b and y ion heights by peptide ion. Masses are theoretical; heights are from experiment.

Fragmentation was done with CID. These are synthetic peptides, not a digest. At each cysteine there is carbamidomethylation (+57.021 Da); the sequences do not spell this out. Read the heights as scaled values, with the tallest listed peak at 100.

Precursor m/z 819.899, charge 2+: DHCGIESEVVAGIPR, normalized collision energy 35
Masse 253.093 Int. 25 "b2"
Masse 272.172 Int. 32 "y2"
Masse 356.229 Int. 1 "y7^2"
Masse 385.256 Int. 7 "y3"
Masse 400.156 Int. 2 "b7^2"
Masse 413.124 Int. 22 "b3"
Masse 442.277 Int. 35 "y4"
Masse 464.267 Int. 1 "y9^2"
Masse 470.145 Int. 13 "b4"
Masse 513.314 Int. 46 "y5"
Masse 514.211 Int. 12 "b9^2"
Masse 583.229 Int. 42 "b5"
Masse 585.330 Int. 4 "y11^2"
Masse 599.264 Int. 3 "b11^2"
Masse 612.383 Int. 36 "y6"
Masse 627.775 Int. 2 "b12^2"
Masse 684.317 Int. 7 "b13^2"
Masse 693.856 Int. 21 "y13^2"
Masse 711.451 Int. 26 "y7"
Masse 712.272 Int. 52 "b6"
Masse 732.843 Int. 4 "b14^2"
Masse 762.385 Int. 96 "y14^2"
Masse 799.304 Int. 18 "b7"
Masse 840.494 Int. 19 "y8"
Masse 927.526 Int. 64 "y9"
Masse 928.346 Int. 31 "b8"
Masse 1027.415 Int. 31 "b9"
Masse 1056.568 Int. 100 "y10"
Masse 1126.483 Int. 34 "b10"
Masse 1169.652 Int. 15 "y11"
Masse 1197.521 Int. 29 "b11"
Masse 1226.674 Int. 76 "y12"
Masse 1254.542 Int. 13 "b12"
Masse 1367.626 Int. 41 "b13"
Masse 1386.705 Int. 82 "y13"
Masse 1464.679 Int. 6 "b14"

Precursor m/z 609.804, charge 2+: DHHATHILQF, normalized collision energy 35
Masse 253.093 Int. 11 "b2"
Masse 294.145 Int. 8 "y2"
Masse 329.190 Int. 1 "y5^2"
Masse 350.152 Int. 2 "b6^2"
Masse 390.152 Int. 4 "b3"
Masse 406.694 Int. 6 "b7^2"
Masse 407.229 Int. 6 "y3"
Masse 415.232 Int. 1 "y7^2"
Masse 461.189 Int. 5 "b4"
Masse 463.236 Int. 9 "b8^2"
Masse 483.761 Int. 7 "y8^2"
Masse 520.313 Int. 4 "y4"
Masse 527.265 Int. 100 "b9^2"
Masse 552.291 Int. 28 "y9^2"
Masse 562.237 Int. 3 "b5"
Masse 657.372 Int. 3 "y5"
Masse 699.296 Int. 6 "b6"
Masse 758.420 Int. 5 "y6"
Masse 812.380 Int. 15 "b7"
Masse 829.457 Int. 6 "y7"
Masse 925.464 Int. 27 "b8"
Masse 966.516 Int. 17 "y8"
Masse 1053.522 Int. 5 "b9"
Masse 1103.574 Int. 1 "y9"

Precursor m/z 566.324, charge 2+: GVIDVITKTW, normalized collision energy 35
Masse 205.097 Int. 42 "y1"
Masse 270.181 Int. 6 "b3"
Masse 306.145 Int. 88 "y2"
Masse 374.224 Int. 1 "y6^2"
Masse 385.208 Int. 6 "b4"
Masse 413.755 Int. 5 "b8^2"
Masse 431.737 Int. 5 "y7^2"
Masse 434.240 Int. 30 "y3"
Masse 464.279 Int. 14 "b9^2"
Masse 484.277 Int. 44 "b5"
Masse 488.279 Int. 16 "y8^2"
Masse 535.287 Int. 39 "y4"
Masse 597.361 Int. 28 "b6"
Masse 648.372 Int. 56 "y5"
Masse 698.408 Int. 37 "b7"
Masse 747.440 Int. 9 "y6"
Masse 826.503 Int. 85 "b8"
Masse 862.467 Int. 19 "y7"
Masse 927.551 Int. 100 "b9"
Masse 975.551 Int. 4 "y8"

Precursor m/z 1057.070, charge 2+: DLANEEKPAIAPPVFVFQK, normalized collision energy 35
Masse 300.155 Int. 1 "b3"
Masse 414.198 Int. 1 "b4"
Masse 422.240 Int. 4 "y3"
Masse 521.308 Int. 3 "y4"
Masse 541.280 Int. 1 "b10^2"
Masse 543.241 Int. 5 "b5"
Masse 573.340 Int. 1 "y10^2"
Masse 625.325 Int. 1 "b12^2"
Masse 657.384 Int. 1 "y12^2"
Masse 668.377 Int. 7 "y5"
Masse 672.284 Int. 6 "b6"
Masse 721.432 Int. 6 "y13^2"
Masse 723.385 Int. 1 "b14^2"
Masse 767.445 Int. 1 "y6"
Masse 785.953 Int. 2 "y14^2"
Masse 796.920 Int. 2 "b15^2"
Masse 800.378 Int. 3 "b7"
Masse 846.454 Int. 1 "b16^2"
Masse 850.475 Int. 2 "y15^2"
Masse 864.498 Int. 4 "y7"
Masse 897.431 Int. 2 "b8"
Masse 907.496 Int. 4 "y16^2"
Masse 919.988 Int. 1 "b17^2"
Masse 961.551 Int. 72 "y8"
Masse 968.468 Int. 3 "b9"
Masse 984.017 Int. 1 "b18^2"
Masse 999.557 Int. 21 "y18^2"
Masse 1032.588 Int. 34 "y9"
Masse 1081.552 Int. 9 "b10"
Masse 1145.672 Int. 7 "y10"
Masse 1152.589 Int. 29 "b11"
Masse 1216.709 Int. 3 "y11"
Masse 1249.642 Int. 1 "b12"
Masse 1313.762 Int. 100 "y12"
Masse 1346.695 Int. 1 "b13"
Masse 1441.857 Int. 10 "y13"
Masse 1445.763 Int. 6 "b14"
Masse 1570.899 Int. 3 "y14"
Masse 1592.832 Int. 3 "b15"
Masse 1691.900 Int. 6 "b16"
Masse 1699.942 Int. 1 "y15"
Masse 1813.985 Int. 1 "y16"
Masse 1838.969 Int. 3 "b17"
Masse 1885.022 Int. 1 "y17"
Masse 1967.027 Int. 1 "b18"

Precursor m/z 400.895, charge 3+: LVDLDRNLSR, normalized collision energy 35
Masse 175.119 Int. 1 "y1"
Masse 188.121 Int. 1 "y3^2"
Masse 213.160 Int. 20 "b2"
Masse 262.151 Int. 1 "y2"
Masse 323.193 Int. 1 "y5^2"
Masse 328.187 Int. 2 "b3"
Masse 356.703 Int. 1 "b6^2"
Masse 375.235 Int. 1 "y3"
Masse 380.707 Int. 2 "y6^2"
Masse 413.725 Int. 1 "b7^2"
Masse 437.249 Int. 5 "y7^2"
Masse 441.271 Int. 1 "b4"
Masse 470.267 Int. 1 "b8^2"
Masse 489.278 Int. 1 "y4"
Masse 494.762 Int. 100 "y8^2"
Masse 544.296 Int. 14 "y9^2"
Masse 556.298 Int. 1 "b5"
Masse 826.442 Int. 1 "b7"

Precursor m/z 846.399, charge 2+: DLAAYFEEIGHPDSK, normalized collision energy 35
Masse 300.155 Int. 23 "b3"
Masse 349.172 Int. 4 "y3"
Masse 371.193 Int. 17 "b4"
Masse 377.198 Int. 1 "y7^2"
Masse 446.225 Int. 98 "y4"
Masse 506.241 Int. 6 "y9^2"
Masse 534.256 Int. 12 "b5"
Masse 579.775 Int. 4 "y10^2"
Masse 583.283 Int. 21 "y5"
Masse 640.305 Int. 72 "y6"
Masse 661.307 Int. 26 "y11^2"
Masse 672.317 Int. 1 "b12^2"
Masse 681.324 Int. 9 "b6"
Masse 696.825 Int. 36 "y12^2"
Masse 732.344 Int. 29 "y13^2"
Masse 753.389 Int. 43 "y7"
Masse 773.346 Int. 1 "b14^2"
Masse 788.886 Int. 27 "y14^2"
Masse 810.367 Int. 11 "b7"
Masse 882.432 Int. 32 "y8"
Masse 939.409 Int. 25 "b8"
Masse 1011.474 Int. 55 "y9"
Masse 1052.494 Int. 19 "b9"
Masse 1109.515 Int. 16 "b10"
Masse 1158.543 Int. 100 "y10"
Masse 1246.574 Int. 91 "b11"
Masse 1321.606 Int. 51 "y11"
Masse 1343.627 Int. 3 "b12"
Masse 1392.643 Int. 18 "y12"
Masse 1458.654 Int. 41 "b13"
Masse 1463.680 Int. 6 "y13"
Masse 1545.686 Int. 3 "b14"

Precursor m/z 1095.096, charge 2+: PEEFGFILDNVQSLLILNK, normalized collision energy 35
Masse 356.145 Int. 13 "b3"
Masse 374.240 Int. 19 "y3"
Masse 487.324 Int. 32 "y4"
Masse 503.214 Int. 19 "b4"
Masse 514.329 Int. 4 "y9^2"
Masse 560.235 Int. 14 "b5"
Masse 571.351 Int. 6 "y10^2"
Masse 600.408 Int. 18 "y5"
Masse 685.406 Int. 6 "y12^2"
Masse 707.304 Int. 30 "b6"
Masse 713.492 Int. 14 "y6"
Masse 741.948 Int. 7 "y13^2"
Masse 800.524 Int. 31 "y7"
Masse 815.482 Int. 11 "y14^2"
Masse 820.388 Int. 36 "b7"
Masse 843.993 Int. 7 "y15^2"
Masse 917.527 Int. 9 "y16^2"
Masse 928.583 Int. 48 "y8"
Masse 933.472 Int. 21 "b8"
Masse 1027.651 Int. 19 "y9"
Masse 1046.570 Int. 15 "y18^2"
Masse 1048.499 Int. 56 "b9"
Masse 1141.694 Int. 43 "y10"
Masse 1162.542 Int. 6 "b10"
Masse 1256.721 Int. 74 "y11"
Masse 1261.610 Int. 11 "b11"
Masse 1369.805 Int. 100 "y12"
Masse 1389.668 Int. 8 "b12"
Masse 1476.701 Int. 7 "b13"
Masse 1482.889 Int. 54 "y13"
Masse 1589.785 Int. 7 "b14"
Masse 1629.957 Int. 10 "y14"
Masse 1686.979 Int. 24 "y15"
Masse 1702.869 Int. 9 "b15"
Masse 1815.953 Int. 22 "b16"
Masse 1834.047 Int. 9 "y16"
Masse 1929.037 Int. 8 "b17"

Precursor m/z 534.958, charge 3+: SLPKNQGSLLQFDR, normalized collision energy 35
Masse 175.119 Int. 1 "y1"
Masse 201.123 Int. 13 "b2"
Masse 219.111 Int. 1 "y3^2"
Masse 283.140 Int. 3 "y4^2"
Masse 290.146 Int. 3 "y2"
Masse 298.176 Int. 1 "b3"
Masse 339.682 Int. 6 "y5^2"
Masse 363.201 Int. 2 "b7^2"
Masse 396.224 Int. 5 "y6^2"
Masse 406.717 Int. 3 "b8^2"
Masse 426.271 Int. 1 "b4"
Masse 437.214 Int. 17 "y3"
Masse 439.740 Int. 1 "y7^2"
Masse 463.259 Int. 16 "b9^2"
Masse 468.251 Int. 100 "y8^2"
Masse 519.801 Int. 25 "b10^2"
Masse 540.314 Int. 1 "b5"
Masse 565.273 Int. 36 "y4"
Masse 583.830 Int. 18 "b11^2"
Masse 589.302 Int. 1 "y10^2"
Masse 653.349 Int. 1 "y11^2"
Masse 657.364 Int. 6 "b12^2"
Masse 668.373 Int. 1 "b6"
Masse 678.357 Int. 17 "y5"
Masse 701.875 Int. 95 "y12^2"
Masse 714.878 Int. 4 "b13^2"
Masse 725.394 Int. 2 "b7"
Masse 758.418 Int. 1 "y13^2"
Masse 791.441 Int. 4 "y6"
Masse 812.426 Int. 4 "b8"
Masse 878.473 Int. 1 "y7"
Masse 925.510 Int. 5 "b9"
Masse 935.495 Int. 1 "y8"
Masse 1038.594 Int. 1 "b10"
Masse 1166.653 Int. 1 "b11"